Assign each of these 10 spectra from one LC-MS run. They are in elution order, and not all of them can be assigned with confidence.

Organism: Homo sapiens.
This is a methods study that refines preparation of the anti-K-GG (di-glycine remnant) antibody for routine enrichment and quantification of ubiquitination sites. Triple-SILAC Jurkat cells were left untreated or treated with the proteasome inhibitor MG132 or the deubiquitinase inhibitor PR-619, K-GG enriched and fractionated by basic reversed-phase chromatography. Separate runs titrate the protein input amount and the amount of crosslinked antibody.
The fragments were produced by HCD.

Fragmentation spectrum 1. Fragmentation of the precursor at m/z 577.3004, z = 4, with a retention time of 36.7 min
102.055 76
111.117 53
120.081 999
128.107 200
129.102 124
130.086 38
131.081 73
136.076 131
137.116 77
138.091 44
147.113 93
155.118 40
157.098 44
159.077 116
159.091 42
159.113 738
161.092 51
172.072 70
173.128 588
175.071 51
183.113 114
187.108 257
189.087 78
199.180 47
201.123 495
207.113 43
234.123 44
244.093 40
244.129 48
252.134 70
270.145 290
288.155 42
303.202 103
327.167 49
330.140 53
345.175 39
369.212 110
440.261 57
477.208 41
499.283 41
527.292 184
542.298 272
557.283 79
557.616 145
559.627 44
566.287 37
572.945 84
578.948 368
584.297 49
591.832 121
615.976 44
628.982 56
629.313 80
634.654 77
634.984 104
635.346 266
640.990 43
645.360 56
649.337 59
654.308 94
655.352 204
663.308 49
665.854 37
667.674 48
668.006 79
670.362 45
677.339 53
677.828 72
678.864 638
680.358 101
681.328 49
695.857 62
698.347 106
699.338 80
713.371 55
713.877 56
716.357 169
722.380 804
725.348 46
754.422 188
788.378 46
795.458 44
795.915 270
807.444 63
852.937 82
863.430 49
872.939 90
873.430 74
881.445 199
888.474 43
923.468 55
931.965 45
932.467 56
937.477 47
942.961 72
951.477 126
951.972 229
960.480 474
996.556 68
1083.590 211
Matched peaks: [(996.556, "y9"), (1083.590, "y10 +S"), (542.298, "y10 2+"), (591.832, "y11 2+ +V"), (635.346, "y12 2+ +S"), (678.864, "y13 2+ +S"), (722.380, "y14 2+ +S"), (795.915, "y15 2+ +F"), (852.937, "y16 2+ +N"), (881.445, "y17 2+ +G"), (931.965, "y18 2+ +T"), (960.480, "y19 2+ +G"), (201.123, "b2 +VT"), (288.155, "b3 +S"), (716.357, "b8"), (863.430, "b9 +F"), (670.362, "y13-NH3 2+"), (713.371, "y14-H2O 2+"), (713.877, "y14-NH3 2+"), (872.939, "y17-NH3 2+"), (923.468, "y18-NH3 2+"), (951.477, "y19-H2O 2+"), (951.972, "y19-NH3 2+"), (183.113, "b2-H2O"), (270.145, "b3-H2O"), (369.212, "b4-H2O"), (584.297, "b7-H2O"), (698.347, "b8-H2O"), (699.338, "b8-NH3"), (173.128, "a2"), (120.081, "immonium F"), (932.467, "y18 2+ isotope")]
Top candidate: VTSVGTGNFSSSVSKVQ(deam)SHGVKI (very likely, 90%)
PTMs: deamidation on Q17; Cleavages seen: 13 of 22; Precursor neutral mass: 2305.172 Da

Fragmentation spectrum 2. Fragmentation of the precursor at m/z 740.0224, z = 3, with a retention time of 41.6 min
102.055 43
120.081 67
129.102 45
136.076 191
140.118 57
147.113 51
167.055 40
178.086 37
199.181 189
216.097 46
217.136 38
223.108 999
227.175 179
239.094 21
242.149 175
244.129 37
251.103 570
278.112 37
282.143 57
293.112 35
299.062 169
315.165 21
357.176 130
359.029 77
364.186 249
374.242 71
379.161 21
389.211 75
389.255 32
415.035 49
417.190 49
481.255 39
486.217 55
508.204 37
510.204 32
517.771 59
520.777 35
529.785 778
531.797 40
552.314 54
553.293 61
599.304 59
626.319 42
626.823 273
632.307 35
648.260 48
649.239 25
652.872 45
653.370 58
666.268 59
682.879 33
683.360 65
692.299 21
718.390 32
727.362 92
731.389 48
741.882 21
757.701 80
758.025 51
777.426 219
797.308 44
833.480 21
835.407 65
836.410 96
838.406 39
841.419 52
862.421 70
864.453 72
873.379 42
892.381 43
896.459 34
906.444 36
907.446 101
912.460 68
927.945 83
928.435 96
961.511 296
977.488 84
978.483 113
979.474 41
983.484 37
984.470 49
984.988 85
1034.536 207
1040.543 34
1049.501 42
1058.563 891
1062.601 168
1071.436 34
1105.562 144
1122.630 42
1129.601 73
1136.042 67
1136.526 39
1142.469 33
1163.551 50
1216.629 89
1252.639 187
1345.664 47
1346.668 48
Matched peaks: [(862.421, "y15 2+"), (927.945, "y16 2+ +M"), (251.103, "b2 +SY"), (364.186, "b3 +L"), (873.379, "b7"), (692.299, "b6-H2O"), (1071.436, "b9-H2O"), (1142.469, "b10-H2O"), (223.108, "a2"), (282.143, "internal PPS"), (379.161, "internal TNY"), (508.204, "internal TNYE"), (510.204, "internal MTNY"), (102.055, "immonium E"), (136.076, "immonium Y")]
Top candidate: SYLMTNYESAPPSPQ(deam)YKKI (toss-up, 55%) or something else (toss-up, 45%)
Precursor neutral mass: 2217.045 Da

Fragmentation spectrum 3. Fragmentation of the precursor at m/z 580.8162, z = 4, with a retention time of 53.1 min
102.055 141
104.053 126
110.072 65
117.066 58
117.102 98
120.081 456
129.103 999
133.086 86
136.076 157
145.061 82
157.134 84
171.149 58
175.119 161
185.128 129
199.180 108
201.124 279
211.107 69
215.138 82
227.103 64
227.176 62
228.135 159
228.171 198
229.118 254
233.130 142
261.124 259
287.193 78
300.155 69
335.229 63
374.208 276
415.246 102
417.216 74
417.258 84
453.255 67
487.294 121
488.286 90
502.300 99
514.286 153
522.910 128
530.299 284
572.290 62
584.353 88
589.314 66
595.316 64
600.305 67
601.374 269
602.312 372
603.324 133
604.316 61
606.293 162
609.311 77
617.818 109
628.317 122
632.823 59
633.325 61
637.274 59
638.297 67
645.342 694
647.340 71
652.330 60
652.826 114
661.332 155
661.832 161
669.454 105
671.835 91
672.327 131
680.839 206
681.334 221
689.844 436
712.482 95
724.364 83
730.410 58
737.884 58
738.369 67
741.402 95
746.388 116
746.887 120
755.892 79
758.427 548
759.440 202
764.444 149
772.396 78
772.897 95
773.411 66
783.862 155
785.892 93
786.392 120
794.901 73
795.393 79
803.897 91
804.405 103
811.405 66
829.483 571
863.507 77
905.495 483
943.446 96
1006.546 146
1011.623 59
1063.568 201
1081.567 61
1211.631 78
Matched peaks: [(589.314, "y10 2+"), (689.844, "y13 2+ +GSG"), (746.388, "y14 2+ +L"), (803.897, "y15 2+ +D"), (228.171, "b2 +VK"), (488.286, "b4 +PY"), (601.374, "b5 +I"), (829.483, "b7 +ID"), (415.246, "b7 2+"), (730.410, "b20 3+"), (609.311, "y11-NH3 2+"), (652.330, "y12-H2O 2+"), (652.826, "y12-NH3 2+"), (680.839, "y13-H2O 2+"), (681.334, "y13-NH3 2+"), (737.884, "y14-NH3 2+"), (794.901, "y15-H2O 2+"), (795.393, "y15-NH3 2+"), (584.353, "b5-NH3"), (773.411, "b15-H2O 2+"), (374.208, "internal PYI"), (487.294, "internal PYII"), (502.300, "internal KPYI"), (120.081, "immonium F"), (136.076, "immonium Y"), (746.887, "y14 2+ isotope"), (804.405, "y15 2+ isotope")]
Top candidate: VKPYIIDLGSGN(deam)GTFLNNKRI (toss-up, 50%) or VKPYIIDLGSGNGTFLN(deam)NKRI (long shot, 25%) or VKPYIIDLGSGNGTFLNN(deam)KRI (long shot, 15%)
The fragments leave the site open.
Precursor neutral mass: 2319.236 Da

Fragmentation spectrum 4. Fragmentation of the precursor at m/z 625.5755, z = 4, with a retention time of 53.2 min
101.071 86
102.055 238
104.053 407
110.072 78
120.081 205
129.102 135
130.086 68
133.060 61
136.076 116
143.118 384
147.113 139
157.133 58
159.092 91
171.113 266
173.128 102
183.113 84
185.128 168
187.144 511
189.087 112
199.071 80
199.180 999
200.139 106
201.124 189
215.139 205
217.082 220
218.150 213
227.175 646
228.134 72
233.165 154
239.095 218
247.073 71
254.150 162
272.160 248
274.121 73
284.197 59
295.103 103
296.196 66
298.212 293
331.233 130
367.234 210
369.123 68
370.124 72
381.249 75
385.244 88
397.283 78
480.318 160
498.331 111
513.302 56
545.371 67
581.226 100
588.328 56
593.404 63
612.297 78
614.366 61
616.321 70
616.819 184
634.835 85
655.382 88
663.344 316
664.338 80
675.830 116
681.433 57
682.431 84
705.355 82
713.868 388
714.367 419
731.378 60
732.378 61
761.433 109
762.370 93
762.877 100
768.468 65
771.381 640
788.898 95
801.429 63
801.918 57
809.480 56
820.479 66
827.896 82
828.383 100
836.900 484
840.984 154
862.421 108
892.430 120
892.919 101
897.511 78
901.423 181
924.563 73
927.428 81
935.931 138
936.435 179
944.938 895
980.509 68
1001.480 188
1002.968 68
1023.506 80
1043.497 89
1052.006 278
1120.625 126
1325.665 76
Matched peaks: [(133.060, "y1 +N"), (924.563, "y8"), (634.835, "y11 2+ +NDD"), (663.344, "y12 2+ +G"), (713.868, "y13 2+ +T"), (771.381, "y14 2+ +D"), (836.900, "y15 2+ +M"), (901.423, "y16 2+ +E"), (944.938, "y17 2+ +S"), (1001.480, "y18 2+ +I"), (1052.006, "y19 2+ +T"), (227.175, "b2 +IL"), (298.212, "b3 +A"), (397.283, "b4 +V"), (498.331, "b5 +T"), (705.355, "y13-NH3 2+"), (762.370, "y14-H2O 2+"), (827.896, "y15-H2O 2+"), (828.383, "y15-NH3 2+"), (935.931, "y17-H2O 2+"), (1043.497, "y19-NH3 2+"), (480.318, "b5-H2O"), (593.404, "b6-H2O"), (809.480, "b8-H2O"), (199.180, "a2"), (143.118, "internal AV-CO"), (157.133, "internal LA-CO"), (171.113, "internal AV"), (173.128, "internal VT-CO"), (183.113, "internal VT-H2O"), (185.128, "internal LA"), (187.144, "internal TI-CO"), (189.087, "internal SE-CO"), (199.071, "internal SE-H2O"), (200.139, "internal AK"), (201.124, "internal VT"), (215.139, "internal TI"), (217.082, "internal SE"), (247.073, "internal MD"), (254.150, "internal AVT-H2O"), (272.160, "internal AVT"), (284.197, "internal LAV"), (385.244, "internal LAVT"), (102.055, "immonium E"), (104.053, "immonium M"), (110.072, "immonium H"), (714.367, "y13 2+ isotope"), (762.877, "y14-H2O 2+ isotope"), (936.435, "y17-H2O 2+ isotope")]
Top candidate: ILAVTISEMDTGNDDKHTLLAKN (near certain, 99%)
PTMs: none; Cleavages seen: 13 of 22; Precursor neutral mass: 2498.273 Da

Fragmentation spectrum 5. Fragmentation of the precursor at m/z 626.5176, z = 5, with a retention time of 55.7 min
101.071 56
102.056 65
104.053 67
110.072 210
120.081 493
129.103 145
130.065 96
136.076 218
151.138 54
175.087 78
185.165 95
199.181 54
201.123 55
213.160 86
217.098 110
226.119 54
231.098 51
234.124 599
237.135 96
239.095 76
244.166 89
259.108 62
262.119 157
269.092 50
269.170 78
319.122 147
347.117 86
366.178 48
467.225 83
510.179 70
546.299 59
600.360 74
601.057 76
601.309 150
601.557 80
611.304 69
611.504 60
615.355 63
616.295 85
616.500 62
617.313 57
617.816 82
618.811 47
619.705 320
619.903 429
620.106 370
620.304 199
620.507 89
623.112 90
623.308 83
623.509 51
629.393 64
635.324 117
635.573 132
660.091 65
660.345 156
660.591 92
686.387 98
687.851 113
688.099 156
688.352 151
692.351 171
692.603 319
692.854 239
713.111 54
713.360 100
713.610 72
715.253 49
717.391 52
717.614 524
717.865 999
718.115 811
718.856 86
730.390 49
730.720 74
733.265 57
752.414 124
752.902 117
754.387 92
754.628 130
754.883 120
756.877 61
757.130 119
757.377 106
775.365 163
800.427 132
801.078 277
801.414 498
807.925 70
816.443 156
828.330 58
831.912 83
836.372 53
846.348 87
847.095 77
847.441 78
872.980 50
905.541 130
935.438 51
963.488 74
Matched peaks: [(615.355, "y5"), (686.387, "y6 +A"), (800.427, "y7 +N"), (963.488, "y8 +Y"), (546.299, "y9 2+ +K"), (660.345, "y11 2+ +LD"), (752.414, "y13 2+ +AL"), (816.443, "y14 2+ +Q"), (872.980, "y15 2+ +I"), (730.390, "y19 3+"), (801.078, "y21 3+ +PD"), (262.119, "b2 +NF"), (807.925, "y14-NH3 2+"), (234.124, "a2"), (623.112, "p-NH3 5+"), (366.178, "internal EVH"), (467.225, "internal TEVH"), (101.071, "immonium Q"), (102.056, "immonium E"), (110.072, "immonium H"), (120.081, "immonium F"), (136.076, "immonium Y"), (623.308, "p-NH3 5+ isotope"), (623.509, "p-NH3 5+ 2nd isotope"), (730.720, "y19 3+ isotope"), (801.414, "y21 3+ isotope")]
Top candidate: NFTEVHPDYGSHIQALLDKYNAEKPKN (very likely, 90%)
PTMs: none; Cleavages seen: 12 of 26; Precursor neutral mass: 3127.552 Da

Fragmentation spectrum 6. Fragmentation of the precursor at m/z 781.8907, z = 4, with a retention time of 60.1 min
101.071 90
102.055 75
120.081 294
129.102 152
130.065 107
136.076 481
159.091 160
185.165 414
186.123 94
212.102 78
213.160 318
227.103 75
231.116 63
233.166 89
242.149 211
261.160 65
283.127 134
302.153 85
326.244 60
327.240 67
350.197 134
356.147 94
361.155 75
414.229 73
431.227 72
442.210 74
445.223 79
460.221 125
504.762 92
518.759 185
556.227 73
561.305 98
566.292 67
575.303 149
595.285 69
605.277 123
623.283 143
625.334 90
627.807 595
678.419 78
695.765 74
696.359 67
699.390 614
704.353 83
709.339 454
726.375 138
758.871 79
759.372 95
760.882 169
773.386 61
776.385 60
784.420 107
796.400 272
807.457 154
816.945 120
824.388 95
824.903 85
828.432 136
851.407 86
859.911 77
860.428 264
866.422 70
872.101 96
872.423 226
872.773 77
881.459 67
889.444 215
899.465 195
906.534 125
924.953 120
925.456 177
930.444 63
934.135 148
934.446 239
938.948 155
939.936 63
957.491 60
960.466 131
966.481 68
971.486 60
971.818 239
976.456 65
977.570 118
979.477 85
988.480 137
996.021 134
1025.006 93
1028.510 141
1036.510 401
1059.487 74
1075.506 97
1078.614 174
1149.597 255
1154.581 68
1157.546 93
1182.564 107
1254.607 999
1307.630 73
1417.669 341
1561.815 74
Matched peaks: [(1417.669, "y12"), (709.339, "y12 2+"), (758.871, "y13 2+ +V"), (859.911, "y15 2+ +AM"), (938.948, "y17 2+ +GT"), (988.480, "y18 2+ +V"), (1307.630, "y23 2+"), (872.101, "y23 3+"), (414.229, "b4"), (625.334, "b6 +PN"), (726.375, "b7 +T"), (889.444, "b8 +Y"), (445.223, "b8 2+"), (1036.510, "b9 +F"), (518.759, "b9 2+"), (1149.597, "b10 +I"), (575.303, "b10 2+"), (851.407, "y15-NH3 2+"), (930.444, "y17-NH3 2+"), (979.477, "y18-H2O 2+"), (872.423, "b8-NH3"), (566.292, "b10-H2O 2+"), (796.400, "b15-NH3 2+"), (302.153, "internal AMV"), (356.147, "internal PEE"), (361.155, "internal GTAM"), (556.227, "internal PEEAE"), (623.283, "internal PNTYF"), (102.055, "immonium E"), (120.081, "immonium F"), (136.076, "immonium Y"), (759.372, "y13 2+ isotope")]
Top candidate: LGKDPNTYFIVGTAMVYPEEAEPKQ(deam)GRI (very likely, 90%)
PTMs: deamidation on Q25; Cleavages seen: 11 of 27; Precursor neutral mass: 3123.534 Da

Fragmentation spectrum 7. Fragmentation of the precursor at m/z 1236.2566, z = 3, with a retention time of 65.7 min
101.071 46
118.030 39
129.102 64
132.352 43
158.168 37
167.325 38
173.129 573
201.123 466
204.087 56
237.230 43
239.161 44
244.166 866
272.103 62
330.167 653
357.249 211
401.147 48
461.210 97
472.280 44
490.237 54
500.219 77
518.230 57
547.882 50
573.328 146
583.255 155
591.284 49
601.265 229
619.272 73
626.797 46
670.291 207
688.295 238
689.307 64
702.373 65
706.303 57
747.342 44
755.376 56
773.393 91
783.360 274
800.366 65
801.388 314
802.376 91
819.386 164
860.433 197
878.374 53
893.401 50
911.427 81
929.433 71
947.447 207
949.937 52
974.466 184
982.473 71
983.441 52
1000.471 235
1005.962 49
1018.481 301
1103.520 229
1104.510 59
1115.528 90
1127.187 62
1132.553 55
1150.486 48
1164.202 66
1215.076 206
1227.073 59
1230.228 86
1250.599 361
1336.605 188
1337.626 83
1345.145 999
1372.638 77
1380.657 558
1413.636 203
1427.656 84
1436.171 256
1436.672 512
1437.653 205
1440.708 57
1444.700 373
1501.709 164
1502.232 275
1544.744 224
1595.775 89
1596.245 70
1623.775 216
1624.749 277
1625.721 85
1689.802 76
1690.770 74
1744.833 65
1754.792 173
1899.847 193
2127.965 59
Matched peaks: [(357.249, "y3 +PKI"), (949.937, "y16 2+"), (2127.965, "y18 +TQ"), (1215.076, "y21 2+ +SLT"), (1345.145, "y23 2+ +PY"), (1380.657, "y24 2+ +A"), (1444.700, "y25 2+ +Q"), (1544.744, "y27 2+ +SI"), (1623.775, "y29 2+ +GT"), (201.123, "b2 +TV"), (330.167, "b3 +E"), (461.210, "b4 +M"), (518.230, "b5 +G"), (619.272, "b6 +T"), (706.303, "b7 +S"), (819.386, "b8 +I"), (947.447, "b9 +Q"), (1018.481, "b10 +A"), (1115.528, "b11 +P"), (1336.605, "y23-NH3 2+"), (1436.171, "y25-NH3 2+"), (1744.833, "y31-H2O 2+"), (500.219, "b5-H2O"), (601.265, "b6-H2O"), (688.295, "b7-H2O"), (801.388, "b8-H2O"), (929.433, "b9-H2O"), (1000.471, "b10-H2O"), (1437.653, "b26-H2O 2+"), (173.129, "a2"), (1230.228, "p-H2O 3+"), (101.071, "immonium Q"), (1436.672, "y25-NH3 2+ isotope")]
Top candidate: TVEMGTSIQAPYSLTTQNEKYFEN(deam)SAETDIPKI (toss-up, 45%) or TVEMGTSIQAPYSLTTQN(deam)EKYFENSAETDIPKI (long shot, 35%) or TVEMGTSIQAPYSLTTQ(deam)NEKYFENSAETDIPKI (long shot, 10%)
The fragments leave the site open.
Precursor neutral mass: 3705.748 Da

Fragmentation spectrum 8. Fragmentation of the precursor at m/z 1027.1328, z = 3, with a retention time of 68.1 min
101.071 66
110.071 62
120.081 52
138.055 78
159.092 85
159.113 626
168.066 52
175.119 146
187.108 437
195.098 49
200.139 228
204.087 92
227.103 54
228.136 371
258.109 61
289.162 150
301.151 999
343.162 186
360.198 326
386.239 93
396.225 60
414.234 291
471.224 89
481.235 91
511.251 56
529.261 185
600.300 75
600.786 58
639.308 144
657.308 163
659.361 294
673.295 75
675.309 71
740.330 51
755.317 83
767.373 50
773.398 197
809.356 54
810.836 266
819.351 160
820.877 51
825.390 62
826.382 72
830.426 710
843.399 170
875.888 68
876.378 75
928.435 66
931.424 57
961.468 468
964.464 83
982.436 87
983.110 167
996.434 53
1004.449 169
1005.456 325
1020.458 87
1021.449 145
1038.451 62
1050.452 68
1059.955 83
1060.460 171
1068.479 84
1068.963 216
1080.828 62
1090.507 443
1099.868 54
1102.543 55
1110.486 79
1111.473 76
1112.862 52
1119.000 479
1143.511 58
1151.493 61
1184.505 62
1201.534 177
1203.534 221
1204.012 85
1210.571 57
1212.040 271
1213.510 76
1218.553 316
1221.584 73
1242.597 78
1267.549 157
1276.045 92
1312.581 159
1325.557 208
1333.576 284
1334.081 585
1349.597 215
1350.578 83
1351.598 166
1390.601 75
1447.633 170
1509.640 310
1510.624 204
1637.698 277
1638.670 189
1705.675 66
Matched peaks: [(830.426, "y8"), (961.468, "y9 +M"), (481.235, "y9 2+"), (1090.507, "y10 +E"), (1349.597, "y12 +MQ"), (675.309, "y12 2+"), (1509.640, "y13 +C(cam)"), (755.317, "y13 2+"), (1637.698, "y14 +Q"), (819.351, "y14 2+"), (875.888, "y15 2+ +I"), (1004.449, "y17 2+ +EQ"), (1068.479, "y18 2+ +Q"), (1119.000, "y19 2+ +T"), (1212.040, "y20 2+ +W"), (1276.045, "y21 2+ +Q"), (1333.576, "y22 2+ +D"), (187.108, "b2 +SV"), (301.151, "b3 +N"), (414.234, "b4 +L"), (529.261, "b5 +D"), (657.308, "b6 +Q"), (843.399, "b7 +W"), (1201.534, "b10 +TQE"), (600.786, "y11-H2O 2+"), (810.836, "y14-NH3 2+"), (931.424, "y16-NH3 2+"), (1059.955, "y18-NH3 2+"), (1110.486, "y19-NH3 2+"), (1203.534, "y20-NH3 2+"), (1267.549, "y21-NH3 2+"), (396.225, "b4-H2O"), (511.251, "b5-H2O"), (639.308, "b6-H2O"), (825.390, "b7-H2O"), (826.382, "b7-NH3"), (1184.505, "b10-NH3"), (1312.581, "b11-NH3"), (159.113, "a2"), (386.239, "a4"), (1021.449, "p-NH3 3+"), (200.139, "internal KA"), (101.071, "immonium Q"), (159.092, "immonium W"), (1060.460, "y18-NH3 2+ isotope"), (1334.081, "y22 2+ isotope")]
Top candidate: SVNLDQWTQEQIQC(cam)MQEMGN(deam)GKANRL (likely, 80%) or SVNLDQWTQEQIQC(cam)MQEMGNGKAN(deam)RL (long shot, 5%)
The fragments leave the site open.
Precursor neutral mass: 3078.377 Da

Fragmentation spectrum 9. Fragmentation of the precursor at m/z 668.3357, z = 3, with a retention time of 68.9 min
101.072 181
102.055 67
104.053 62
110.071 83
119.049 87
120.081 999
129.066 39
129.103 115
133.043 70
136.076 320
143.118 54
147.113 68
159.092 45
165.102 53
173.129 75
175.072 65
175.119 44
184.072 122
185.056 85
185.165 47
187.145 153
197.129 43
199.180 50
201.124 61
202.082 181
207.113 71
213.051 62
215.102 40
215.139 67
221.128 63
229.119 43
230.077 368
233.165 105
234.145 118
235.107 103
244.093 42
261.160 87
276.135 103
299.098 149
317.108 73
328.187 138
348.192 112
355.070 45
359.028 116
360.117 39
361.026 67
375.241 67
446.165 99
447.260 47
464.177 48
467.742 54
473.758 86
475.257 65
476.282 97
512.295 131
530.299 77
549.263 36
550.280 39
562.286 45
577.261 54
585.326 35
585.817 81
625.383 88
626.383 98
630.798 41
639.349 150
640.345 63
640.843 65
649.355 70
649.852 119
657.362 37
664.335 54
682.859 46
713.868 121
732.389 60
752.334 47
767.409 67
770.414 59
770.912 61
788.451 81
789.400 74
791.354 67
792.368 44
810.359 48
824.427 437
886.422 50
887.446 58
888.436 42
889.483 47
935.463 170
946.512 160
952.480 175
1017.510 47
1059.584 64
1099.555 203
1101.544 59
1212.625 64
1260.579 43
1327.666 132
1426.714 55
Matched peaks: [(1327.666, "y11"), (664.335, "y11 2+"), (770.414, "y13 2+ +IV"), (230.077, "b2 +ND"), (317.108, "b3 +S"), (464.177, "b4 +F"), (577.261, "b5 +I"), (791.354, "b7 +VD"), (213.051, "b2-NH3"), (299.098, "b3-H2O"), (446.165, "b4-H2O"), (886.422, "b8-H2O"), (202.082, "a2"), (549.263, "a5"), (328.187, "internal IVD"), (348.192, "internal SFI"), (447.260, "internal SFIV"), (101.072, "immonium Q"), (120.081, "immonium F"), (136.076, "immonium Y"), (770.912, "y13 2+ isotope")]
Top candidate: NDSFIVDLFQ(deam)GQYKSKL (toss-up, 55%) or NDSFIVDLFQGQ(deam)YKSKL (long shot, 35%)
The fragments leave the site open.
Precursor neutral mass: 2001.985 Da

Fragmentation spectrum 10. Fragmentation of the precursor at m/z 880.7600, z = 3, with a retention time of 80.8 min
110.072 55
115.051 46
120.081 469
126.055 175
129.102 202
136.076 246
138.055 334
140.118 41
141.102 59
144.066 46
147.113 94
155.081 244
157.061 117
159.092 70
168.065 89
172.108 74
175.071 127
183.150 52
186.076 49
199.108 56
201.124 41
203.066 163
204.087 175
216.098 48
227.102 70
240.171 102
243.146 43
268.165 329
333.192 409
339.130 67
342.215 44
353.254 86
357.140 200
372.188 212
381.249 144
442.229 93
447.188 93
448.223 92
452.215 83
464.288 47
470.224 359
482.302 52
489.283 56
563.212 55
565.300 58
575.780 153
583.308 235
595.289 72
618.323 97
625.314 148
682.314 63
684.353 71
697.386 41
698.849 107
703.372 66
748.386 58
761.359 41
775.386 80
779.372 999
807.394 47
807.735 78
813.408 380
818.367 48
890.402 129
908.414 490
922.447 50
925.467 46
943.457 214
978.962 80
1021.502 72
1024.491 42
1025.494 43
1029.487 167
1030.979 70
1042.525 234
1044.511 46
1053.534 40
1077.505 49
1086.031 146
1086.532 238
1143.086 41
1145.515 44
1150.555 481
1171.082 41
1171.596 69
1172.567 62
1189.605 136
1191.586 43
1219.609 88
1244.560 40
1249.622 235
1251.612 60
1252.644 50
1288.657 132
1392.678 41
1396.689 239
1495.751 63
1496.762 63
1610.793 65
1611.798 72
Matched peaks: [(1150.555, "y9"), (575.780, "y9 2+"), (1249.622, "y10 +V"), (625.314, "y10 2+"), (1396.689, "y11 +F"), (698.849, "y11 2+"), (1495.751, "y12 +V"), (748.386, "y12 2+"), (1610.793, "y13 +D"), (978.962, "y16 2+ +NTM"), (1029.487, "y17 2+ +T"), (1086.031, "y18 2+ +L"), (1171.082, "y20 2+ +GL"), (1219.609, "y21 2+ +P"), (813.408, "y21 3+"), (203.066, "b2 +SD"), (357.140, "b4 +PG"), (470.224, "b5 +L"), (583.308, "b6 +L"), (684.353, "b7 +T"), (1145.515, "b11"), (115.051, "y1-H2O"), (243.146, "y2-H2O"), (1077.505, "y18-NH3 2+"), (339.130, "b4-H2O"), (452.215, "b5-H2O"), (565.300, "b6-H2O"), (175.071, "a2"), (442.229, "a5"), (268.165, "internal PGL"), (381.249, "internal PGLL"), (447.188, "internal TMDV"), (761.359, "internal PSFDWK"), (120.081, "immonium F"), (159.092, "immonium W"), (1086.532, "y18 2+ isotope"), (1496.762, "y12 isotope"), (1611.798, "y13 isotope")]
Top candidate: SDPGLLTNTMDVFVKEPSFDWKN (near certain, 99%)
PTMs: none; Cleavages seen: 11 of 22; Precursor neutral mass: 2639.258 Da